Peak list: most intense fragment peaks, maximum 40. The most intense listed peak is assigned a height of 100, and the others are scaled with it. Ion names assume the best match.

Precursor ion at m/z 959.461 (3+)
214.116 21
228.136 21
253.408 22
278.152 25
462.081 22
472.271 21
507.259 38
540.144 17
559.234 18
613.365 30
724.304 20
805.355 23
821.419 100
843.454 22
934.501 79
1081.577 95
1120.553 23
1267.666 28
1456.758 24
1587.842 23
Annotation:
278.152	y2
507.259	y4
821.419	y7
934.501	y8
1081.577	y9
724.304	b6
805.355	b7-H2O
228.136	internal-NL
Rank 1: FC[Carbamidomethyl]ESSLVSDSSPDSLALFISNLTQMK (weak, 60%) or another sequence or form (weak, 40%)

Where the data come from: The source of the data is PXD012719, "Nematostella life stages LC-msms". Origin (species): Nematostella vectensis. The digestion used trypsin. The peptides were measured on Q Exactive. Fragment m/z values are singly charged equivalents where a charge could be assigned, and as recorded otherwise.